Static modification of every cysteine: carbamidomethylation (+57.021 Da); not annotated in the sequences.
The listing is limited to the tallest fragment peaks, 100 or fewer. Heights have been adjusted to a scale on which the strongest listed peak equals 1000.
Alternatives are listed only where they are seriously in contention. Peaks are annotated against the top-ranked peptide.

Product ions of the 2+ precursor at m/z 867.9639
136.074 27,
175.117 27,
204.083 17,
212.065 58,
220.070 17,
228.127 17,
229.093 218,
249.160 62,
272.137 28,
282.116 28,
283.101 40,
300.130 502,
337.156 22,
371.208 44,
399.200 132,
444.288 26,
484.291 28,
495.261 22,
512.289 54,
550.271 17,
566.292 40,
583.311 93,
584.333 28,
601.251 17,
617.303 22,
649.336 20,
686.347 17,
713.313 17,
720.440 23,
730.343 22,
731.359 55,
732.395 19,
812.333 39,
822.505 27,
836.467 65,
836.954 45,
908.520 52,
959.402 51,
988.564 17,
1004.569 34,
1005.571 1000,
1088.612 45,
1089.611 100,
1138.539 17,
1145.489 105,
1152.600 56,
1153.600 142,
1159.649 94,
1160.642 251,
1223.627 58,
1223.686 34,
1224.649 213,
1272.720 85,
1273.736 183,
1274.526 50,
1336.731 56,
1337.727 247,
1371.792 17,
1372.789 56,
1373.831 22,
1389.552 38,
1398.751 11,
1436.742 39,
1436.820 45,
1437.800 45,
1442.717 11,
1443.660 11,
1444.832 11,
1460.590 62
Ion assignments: y_1 175.117, y_4 444.288, y_6 720.440, y_8 908.520, y_9 1005.571, y_10 1152.600, y_11 1223.627, y_12 1336.731, b_2 229.093, b_3 300.130, b_4 399.200, b_5 512.289, b_6 583.311, b_7 730.343, y_9-NH3 988.564, y_10-CH4SO 1088.612, y_11-CH4SO 1159.649, y_13-CH4SO 1371.792, b_2-NH3 212.065, b_3-H2O 282.116, b_3-NH3 283.101, b_5-NH3 495.261, b_6-NH3 566.292, a_3 272.137, imm Y 136.074
Best match: NNAVIAM[+15.9949]PSTYLGLVR
Match probability: 99%
Theoretical neutral mass: 1733.9134 Da
Precursor error: -0.1 ppm
Explained intensity: 53%
Bonds covered: 10 of 15
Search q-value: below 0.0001
Observed mass: 1733.913 Da
Residues the ladder does not order: S9-T10, Y11-L12, G13-V15

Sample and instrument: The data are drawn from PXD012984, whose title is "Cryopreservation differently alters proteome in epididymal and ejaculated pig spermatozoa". Organism(s): Sus scrofa domesticus. The study compares the proteome of fresh and frozen-thawed boar spermatozoa taken from the cauda epididymis and from the ejaculate of the same boars, which differ in how well they survive freezing. Four sperm sources (fresh and frozen-thawed, epididymal and ejaculated) were quantified by SWATH with three technical replicates each. Sample conditions: material: spermatozoa. For digestion, trypsin was used. Data acquired on TripleTOF 5600.